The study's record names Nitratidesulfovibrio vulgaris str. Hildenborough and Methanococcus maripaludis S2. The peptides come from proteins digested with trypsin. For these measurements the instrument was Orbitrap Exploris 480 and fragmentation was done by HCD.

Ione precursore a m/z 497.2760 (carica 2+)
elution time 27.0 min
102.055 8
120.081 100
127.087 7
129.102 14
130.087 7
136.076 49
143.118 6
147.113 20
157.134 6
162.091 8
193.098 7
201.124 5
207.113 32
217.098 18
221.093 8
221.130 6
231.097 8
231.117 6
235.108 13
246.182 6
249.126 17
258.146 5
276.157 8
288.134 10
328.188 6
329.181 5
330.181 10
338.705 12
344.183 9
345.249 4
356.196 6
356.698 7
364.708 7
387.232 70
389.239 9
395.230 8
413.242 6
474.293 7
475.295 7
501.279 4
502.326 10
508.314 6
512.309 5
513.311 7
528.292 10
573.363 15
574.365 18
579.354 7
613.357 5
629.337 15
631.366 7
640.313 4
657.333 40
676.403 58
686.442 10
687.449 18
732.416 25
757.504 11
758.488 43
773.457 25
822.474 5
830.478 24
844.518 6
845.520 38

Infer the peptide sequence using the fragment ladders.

With a charge of 2+, the precursor at m/z 497.2760 amounts to 992.537 Da as a neutral molecule.

y ladder from the C-terminus, baseline water + proton = 19.018:
y1 147.113: +128.095 = K
y3 395.230: +248.117 = tentatively F + T, order unknown
y4 508.314: +113.084 = L/I
y5 579.354: +71.040 = A
y6 676.403: +97.049 = P
y7 773.457: +97.054 = P
y8 830.478: +57.021 = G
MH+ - last y ion: 163.07 = Y

That gives YGPPAL[248.117 Da]K; these steps do not settle the rest. L = Leu or Ile.

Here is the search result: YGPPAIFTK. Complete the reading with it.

FT weighs 248.116, for the gap of 248.117.
The whole peptide comes to 992.533 Da, against 992.537 measured.

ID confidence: secure, 99%
Peaks accounted for: immonium F at 120.081 | y7++ at 387.232 | y6 at 676.403 | immonium Y at 136.076 | y7 at 773.457 | y8 at 830.478 | y1 at 147.113 | y1-H2O at 129.102 | y6++ at 338.705 | y3 at 395.230 | b2 at 221.093 | a2 at 193.098 | y1-NH3 at 130.087 | y5 at 579.354 | y4 at 508.314
Further peaks fit a co-eluting peptide: FSAIVEVVK, charge 2, m/z 496.30; its peaks: b2 at 235.108 | y2 at 246.182 | y3 at 345.249 | y4 at 474.293 | y5 at 573.363 | y6 at 686.442 | y8 at 844.518